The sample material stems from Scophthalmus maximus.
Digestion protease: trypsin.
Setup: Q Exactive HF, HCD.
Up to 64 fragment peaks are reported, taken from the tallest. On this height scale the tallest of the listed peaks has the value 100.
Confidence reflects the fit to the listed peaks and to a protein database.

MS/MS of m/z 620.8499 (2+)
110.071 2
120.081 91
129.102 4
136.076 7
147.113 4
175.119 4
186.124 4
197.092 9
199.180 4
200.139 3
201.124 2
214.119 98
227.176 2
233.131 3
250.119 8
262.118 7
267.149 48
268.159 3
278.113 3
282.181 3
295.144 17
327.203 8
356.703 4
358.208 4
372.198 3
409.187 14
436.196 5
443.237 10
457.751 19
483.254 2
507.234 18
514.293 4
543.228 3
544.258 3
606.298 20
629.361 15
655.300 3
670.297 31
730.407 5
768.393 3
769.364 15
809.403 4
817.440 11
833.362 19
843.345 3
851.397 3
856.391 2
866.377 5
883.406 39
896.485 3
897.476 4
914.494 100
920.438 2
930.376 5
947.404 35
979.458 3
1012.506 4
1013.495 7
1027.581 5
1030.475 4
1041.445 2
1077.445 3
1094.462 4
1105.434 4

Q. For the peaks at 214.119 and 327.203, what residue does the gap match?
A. Taking the difference yields 113.084, in agreement with leucine or isoleucine (L/I), residue mass 113.084.

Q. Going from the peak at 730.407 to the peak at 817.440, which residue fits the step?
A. The spacing of 87.033 matches serine (S), whose residue mass is 87.032.

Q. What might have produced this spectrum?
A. VNIPSTPSNALK
Confidence: very strong

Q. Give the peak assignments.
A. y1 +K 147.113 | y6 629.361 | y7 +T 730.407 | y8 +S 817.440 | y9 +P 914.494 | y9^2 457.751 | y10 +I 1027.581 | y10^2 514.293 | b2 +VN 214.119 | b3 +I 327.203 | y1-18 129.102 | y7-18^2 356.703 | y9-18 896.485 | b2-17 197.092 | a2 186.124 | internal PSNAL 483.254
Further peaks fit a co-eluting peptide: FFNYYANM[+15.9949]R (2+), giving y1 175.119 | b2 295.144 | b3 409.187 | y3 436.196 | y4 507.234 | y5 670.297 | y6 833.362 | y7 947.404